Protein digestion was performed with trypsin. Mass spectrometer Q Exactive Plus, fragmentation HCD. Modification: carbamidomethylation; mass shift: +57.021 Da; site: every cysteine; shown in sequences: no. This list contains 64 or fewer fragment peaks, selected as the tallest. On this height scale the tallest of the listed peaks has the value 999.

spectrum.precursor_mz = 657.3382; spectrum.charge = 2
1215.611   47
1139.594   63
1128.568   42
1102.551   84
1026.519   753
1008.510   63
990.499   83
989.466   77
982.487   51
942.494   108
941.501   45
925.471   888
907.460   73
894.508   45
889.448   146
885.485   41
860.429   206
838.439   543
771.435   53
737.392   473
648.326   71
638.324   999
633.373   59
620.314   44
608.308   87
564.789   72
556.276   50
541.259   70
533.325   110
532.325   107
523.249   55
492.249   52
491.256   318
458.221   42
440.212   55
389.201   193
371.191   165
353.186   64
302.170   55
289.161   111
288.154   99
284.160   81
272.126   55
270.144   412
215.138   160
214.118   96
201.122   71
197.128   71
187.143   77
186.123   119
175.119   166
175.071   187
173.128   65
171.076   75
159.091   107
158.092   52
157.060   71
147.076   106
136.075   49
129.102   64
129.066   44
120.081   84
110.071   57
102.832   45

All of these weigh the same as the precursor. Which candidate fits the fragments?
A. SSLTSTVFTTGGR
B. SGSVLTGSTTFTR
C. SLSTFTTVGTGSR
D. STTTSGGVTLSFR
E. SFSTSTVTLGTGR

A, i.e. SSLTSTVFTTGGR.

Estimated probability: 99%
Ions assigned: 120.081 = F immonium, 147.076 = a2+, 157.060 = b2-H2O+, 158.092 = y1-NH3+, 173.128 = internal SL-CO, 175.071 = b2+, 175.119 = y1+, 187.143 = internal LT-CO, 197.128 = internal LT-H2O, 201.122 = internal SL, 215.138 = internal LT, 270.144 = b3-H2O+, 284.160 = internal SLT-H2O, 288.154 = b3+, 289.161 = y3+, 302.170 = internal SLT, 371.191 = b4-H2O+, 389.201 = b4+, 458.221 = b5-H2O+, 491.256 = y5+, 620.314 = y6-H2O+, 638.324 = y6+, 648.326 = precursor-H2O++, 737.392 = y7+, 838.439 = y8+, 907.460 = y9-H2O+, 925.471 = y9+, 1008.510 = y10-H2O+, 1026.519 = y10+, 1139.594 = y11+